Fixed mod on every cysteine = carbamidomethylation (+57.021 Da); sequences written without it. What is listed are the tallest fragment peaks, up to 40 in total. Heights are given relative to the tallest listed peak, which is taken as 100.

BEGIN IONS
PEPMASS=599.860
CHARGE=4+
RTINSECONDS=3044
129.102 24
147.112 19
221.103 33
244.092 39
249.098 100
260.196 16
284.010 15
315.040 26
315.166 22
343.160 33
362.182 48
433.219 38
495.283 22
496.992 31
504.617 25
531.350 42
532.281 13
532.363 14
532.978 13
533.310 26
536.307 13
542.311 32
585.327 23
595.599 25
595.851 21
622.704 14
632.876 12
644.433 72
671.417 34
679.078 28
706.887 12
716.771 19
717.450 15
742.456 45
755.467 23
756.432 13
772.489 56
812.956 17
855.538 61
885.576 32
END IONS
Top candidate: [-17.0265]-QHLAVSHEKGKITVLQLSALLK (strong)
PTMs: cyclisation to pyroglutamate on the N-terminus
Calculated monoisotopic mass: 2395.3951 Da
Matched intensity: 61%
Cleavages seen: 11 of 21
Species: Homo sapiens
Precursor neutral mass: 2395.411 Da
Residues the ladder does not order: Q1-H2, S6-T13, S18-L20
Ions assigned:
- 249.098: b2
- 644.433: y6
- 772.489: y7
- 362.182: b3
- 531.350: y5
- 433.219: b4
- 221.103: a2
- 885.576: y8
- 542.311: b15^3
- 679.078: y19^3
- 595.599: p-NH3^4
- 504.617: b14^3
- 129.102: y1-H2O
- 755.467: y7-NH3
- 315.166: int. EKG
- 595.851: p-NH3^4 13C
- 147.112: y1
- 716.771: y20^3
- 812.956: b15^2
- 260.196: y2
- 532.281: b5
- 706.887: b13^2

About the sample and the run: The biological material was derived from Homo sapiens. Enzyme: trypsin. The spectra were recorded with HCD fragmentation.